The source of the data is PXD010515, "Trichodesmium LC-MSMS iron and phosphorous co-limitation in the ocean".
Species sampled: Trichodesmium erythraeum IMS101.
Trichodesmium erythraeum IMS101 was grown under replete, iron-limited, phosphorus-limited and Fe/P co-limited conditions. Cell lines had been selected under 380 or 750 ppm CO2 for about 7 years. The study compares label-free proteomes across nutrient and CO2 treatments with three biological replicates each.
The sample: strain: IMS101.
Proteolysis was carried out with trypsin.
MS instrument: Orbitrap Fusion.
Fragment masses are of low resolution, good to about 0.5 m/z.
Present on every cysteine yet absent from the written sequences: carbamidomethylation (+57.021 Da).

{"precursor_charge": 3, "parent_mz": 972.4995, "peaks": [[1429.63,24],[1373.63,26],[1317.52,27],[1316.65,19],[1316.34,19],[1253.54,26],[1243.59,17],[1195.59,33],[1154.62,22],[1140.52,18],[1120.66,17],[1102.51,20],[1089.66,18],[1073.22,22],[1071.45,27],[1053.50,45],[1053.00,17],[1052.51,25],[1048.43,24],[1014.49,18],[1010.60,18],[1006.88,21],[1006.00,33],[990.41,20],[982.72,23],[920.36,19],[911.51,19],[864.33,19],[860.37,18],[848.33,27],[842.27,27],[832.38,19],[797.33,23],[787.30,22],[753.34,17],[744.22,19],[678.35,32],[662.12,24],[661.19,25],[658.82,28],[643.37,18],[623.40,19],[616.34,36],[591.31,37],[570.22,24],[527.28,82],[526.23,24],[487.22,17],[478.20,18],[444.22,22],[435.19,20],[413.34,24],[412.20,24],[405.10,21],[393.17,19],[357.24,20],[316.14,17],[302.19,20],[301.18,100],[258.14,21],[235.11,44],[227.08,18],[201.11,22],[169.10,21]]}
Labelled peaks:
* 258.14 = a3
* 301.18 = y3
* 412.20 = y4-H2O
* 478.20 = y9 2+
* 527.28 = y5
* 570.22 = y11 2+
* 643.37 = b6
* 658.82 = b11 2+
* 678.35 = y13-H2O 2+
* 744.22 = y14 2+
* 797.33 = b21 3+
* 842.27 = y8
* 1052.51 = y10
* 1195.59 = b21 2+
* 1243.59 = b22 2+
* 1316.65 = b11
* 1373.63 = y13
* 1429.63 = b12
Leading candidate: ATIEDIM(+15.99)HFLELLPHSPILSDPEPGK (prob. 90%)
PTMs: oxidation on M7
Formula: C132H207N31O41S
Calculated monoisotopic mass: 2914.4786 Da
Share of listed intensity explained: 35%
Cleavages seen: 11 of 25
Protein: Purine nucleoside phosphorylase (Tery_3353, Q10Z69)
Position in protein: 197-222
Organism: Trichodesmium erythraeum
Measured neutral mass: 2914.477 Da
Order taken from the database: A1-I6, M7-E11, P14-H15, L19-D21, P24-K26